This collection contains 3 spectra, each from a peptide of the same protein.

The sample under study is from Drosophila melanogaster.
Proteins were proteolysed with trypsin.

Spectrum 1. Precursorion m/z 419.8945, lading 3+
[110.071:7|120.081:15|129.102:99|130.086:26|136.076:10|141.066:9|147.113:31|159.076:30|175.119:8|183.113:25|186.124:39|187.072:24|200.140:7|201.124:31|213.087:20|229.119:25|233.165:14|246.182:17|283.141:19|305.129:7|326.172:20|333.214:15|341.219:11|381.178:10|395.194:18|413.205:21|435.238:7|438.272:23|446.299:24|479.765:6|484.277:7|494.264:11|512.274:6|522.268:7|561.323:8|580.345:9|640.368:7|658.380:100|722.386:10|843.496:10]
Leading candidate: LDADGKPDLSVK
Confidence: almost certain
Labelled peaks: y1-H2O at 129.102, y1-NH3 at 130.086, y1 at 147.113, a2 at 201.124, b2 at 229.119, y2 at 246.182, internal PDL at 326.172, y3 at 333.214, internal PDLS at 413.205, y4 at 446.299, y9 2+ at 479.765, internal PDLSV at 512.274, y5 at 561.323, y6-H2O at 640.368, y6 at 658.380, y8 at 843.496

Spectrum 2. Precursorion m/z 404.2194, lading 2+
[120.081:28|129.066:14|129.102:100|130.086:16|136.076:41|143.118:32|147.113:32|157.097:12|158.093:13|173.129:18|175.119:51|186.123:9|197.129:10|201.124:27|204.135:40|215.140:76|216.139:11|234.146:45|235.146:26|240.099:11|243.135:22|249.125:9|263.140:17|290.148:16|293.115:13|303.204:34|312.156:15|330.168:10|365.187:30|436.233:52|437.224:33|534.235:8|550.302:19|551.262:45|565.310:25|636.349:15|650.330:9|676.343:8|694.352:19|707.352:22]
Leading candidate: LESLMSK
Confidence: almost certain
Labelled peaks: y1-H2O at 129.102, y1-NH3 at 130.086, y1 at 147.113, a2 at 215.140, y2 at 234.146, b2 at 243.135, b3-H2O at 312.156, b3 at 330.168, y3 at 365.187, y5 at 565.310, y6-H2O at 676.343, y6 at 694.352

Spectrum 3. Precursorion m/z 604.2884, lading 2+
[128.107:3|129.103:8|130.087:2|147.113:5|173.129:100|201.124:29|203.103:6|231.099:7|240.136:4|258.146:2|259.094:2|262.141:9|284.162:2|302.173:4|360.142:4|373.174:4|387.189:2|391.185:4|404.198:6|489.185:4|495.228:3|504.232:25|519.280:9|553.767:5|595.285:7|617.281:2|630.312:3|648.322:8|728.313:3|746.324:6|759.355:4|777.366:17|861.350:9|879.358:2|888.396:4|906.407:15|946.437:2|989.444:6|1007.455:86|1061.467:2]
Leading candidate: TVTEEEKEDK
Confidence: almost certain
Labelled peaks: y1-H2O at 129.103, y1-NH3 at 130.087, y1 at 147.113, a2 at 173.129, b2 at 201.124, internal TE-CO at 203.103, internal TE at 231.099, internal EK-H2O at 240.136, internal EK at 258.146, internal EE at 259.094, y2 at 262.141, b3-H2O at 284.162, b3 at 302.173, internal TEE at 360.142, y3-H2O at 373.174, internal EEK at 387.189, y3 at 391.185, internal TEEE at 489.185, y8-H2O 2+ at 495.228, y8 2+ at 504.232, y4 at 519.280, y9 2+ at 553.767, parent-H2O 2+ at 595.285, y5-H2O at 630.312, y5 at 648.322, y6-H2O at 759.355, y6 at 777.366, y7-H2O at 888.396, y7 at 906.407, b8 at 946.437, y8-H2O at 989.444, y8 at 1007.455, b9 at 1061.467

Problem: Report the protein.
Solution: Staphylococcal nuclease domain-containing protein 1 (Tudor-SN, Q9W0S7).

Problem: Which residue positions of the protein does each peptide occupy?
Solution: LDADGKPDLSVK (235-246), TVTEEEKEDK (684-693), LESLMSK (727-733).

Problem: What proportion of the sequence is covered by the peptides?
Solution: The peptides include 29 of the 926 residues of the protein (3%).